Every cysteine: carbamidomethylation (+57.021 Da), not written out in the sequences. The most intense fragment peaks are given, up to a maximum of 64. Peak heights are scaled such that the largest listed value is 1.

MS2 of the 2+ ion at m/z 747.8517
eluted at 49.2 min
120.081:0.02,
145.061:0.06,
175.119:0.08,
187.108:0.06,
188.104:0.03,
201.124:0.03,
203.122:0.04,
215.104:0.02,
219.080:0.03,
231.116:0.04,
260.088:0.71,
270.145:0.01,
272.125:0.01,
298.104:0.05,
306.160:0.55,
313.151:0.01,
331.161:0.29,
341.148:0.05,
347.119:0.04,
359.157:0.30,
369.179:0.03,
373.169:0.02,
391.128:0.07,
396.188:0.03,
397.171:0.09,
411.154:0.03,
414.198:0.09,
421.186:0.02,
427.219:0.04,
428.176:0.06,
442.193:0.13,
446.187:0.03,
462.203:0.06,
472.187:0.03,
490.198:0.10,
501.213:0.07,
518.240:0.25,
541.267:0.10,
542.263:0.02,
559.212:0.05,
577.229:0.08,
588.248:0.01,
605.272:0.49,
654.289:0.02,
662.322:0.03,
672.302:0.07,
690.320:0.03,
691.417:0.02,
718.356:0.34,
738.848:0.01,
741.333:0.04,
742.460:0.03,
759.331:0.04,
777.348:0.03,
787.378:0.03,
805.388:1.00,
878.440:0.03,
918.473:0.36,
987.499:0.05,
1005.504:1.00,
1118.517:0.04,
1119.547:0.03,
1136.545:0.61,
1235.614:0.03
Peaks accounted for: 175.119: y1; 306.160: y2; 421.186: y3; 518.240: y4; 605.272: y5; 718.356: y6; 805.388: y7; 918.473: y8; 1005.504: y9; 1136.545: y10; 1235.614: y11; 145.061: b2; 260.088: b3; 359.157: b4; 490.198: b5; 577.229: b6; 690.320: b7; 777.348: b8; 501.213: y4-17; 588.248: y5-17; 787.378: y7-18; 987.499: y9-18; 341.148: b4-18; 472.187: b5-18; 672.302: b7-18; 759.331: b8-18; 331.161: a4; 462.203: a5; 662.322: a7; 738.848: precursor-18^2; 187.108: int(DV-28); 201.124: int(SL); 203.122: int(VM-28); 215.104: int(DV); 219.080: int(MS); 231.116: int(VM); 272.125: int(GDV)
Matches:
1. SGDVMSLSLSPDMR - 0.99
Mass error: +2.3 ppm; Explained intensity: 86%; Bond coverage: 12 of 13; From protein: Guanine nucleotide-binding protein subunit beta-4 (GNB4, Q9HAV0); Location: 184-197; Order taken from the database: S1-G2

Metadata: The sample under study is from Homo sapiens. Acquired with HCD fragmentation.